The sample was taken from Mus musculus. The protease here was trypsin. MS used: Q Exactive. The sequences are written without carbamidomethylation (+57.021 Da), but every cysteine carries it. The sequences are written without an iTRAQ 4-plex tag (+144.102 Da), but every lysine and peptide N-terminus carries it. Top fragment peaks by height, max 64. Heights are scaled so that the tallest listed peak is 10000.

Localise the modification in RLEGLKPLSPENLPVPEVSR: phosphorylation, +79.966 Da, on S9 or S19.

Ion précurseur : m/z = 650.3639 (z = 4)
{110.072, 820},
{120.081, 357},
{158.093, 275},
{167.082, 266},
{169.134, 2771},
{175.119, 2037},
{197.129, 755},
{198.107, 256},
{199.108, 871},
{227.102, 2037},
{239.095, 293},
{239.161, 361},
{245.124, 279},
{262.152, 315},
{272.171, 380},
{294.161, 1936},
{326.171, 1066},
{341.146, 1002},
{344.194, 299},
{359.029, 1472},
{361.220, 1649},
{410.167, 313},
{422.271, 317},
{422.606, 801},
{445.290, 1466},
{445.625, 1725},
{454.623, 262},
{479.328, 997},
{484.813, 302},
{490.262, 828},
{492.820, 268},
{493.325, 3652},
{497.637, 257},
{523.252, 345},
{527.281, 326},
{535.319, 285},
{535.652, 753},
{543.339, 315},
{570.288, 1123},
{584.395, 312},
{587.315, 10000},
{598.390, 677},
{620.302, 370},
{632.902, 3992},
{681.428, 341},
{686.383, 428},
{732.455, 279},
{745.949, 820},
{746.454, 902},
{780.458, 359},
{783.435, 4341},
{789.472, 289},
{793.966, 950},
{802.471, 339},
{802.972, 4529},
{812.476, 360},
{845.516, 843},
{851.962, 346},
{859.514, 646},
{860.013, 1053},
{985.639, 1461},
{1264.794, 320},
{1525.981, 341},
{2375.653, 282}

The site is S9, that is, RLEGLKPLS(ph)PENLPVPEVSR. S9, not S19, is consistent with y(5)^2+ at 294.161, y(5) at 587.315 and y(7) at 783.435.

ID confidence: 0.99
Interpreted peaks:
y(5)	587.315
b(12)-H3PO4^2+	802.972
y(7)	783.435
b(9)-H3PO4^2+	632.902
b(6)^2+	493.325
int. PV-CO	169.134
y(1)	175.119
int. PE	227.102
y(5)^2+	294.161
y(3)	361.220
b(6)	985.639
y(5)-NH3	570.288
int. VPE	326.171
b(13)-H3PO4^2+ M+1	860.013
int. PEN	341.146
b(11)-H3PO4^2+ M+1	746.454
int. PE-CO	199.108
y(4)	490.262
b(11)-H3PO4^2+	745.949
int. PV	197.129
b(8)^2+	598.390
b(13)-H3PO4^2+	859.514
y(6)	686.383
b(3)^2+	272.171
b(12)^2+	851.962
b(10)-H3PO4^2+	681.428
b(9)-H3PO4	1264.794
y(2)	262.152
b(3)	543.339
b(6)-NH3^2+	484.813
y(3)-NH3	344.194
y(2)-NH3	245.124
y(1)-NH3	158.093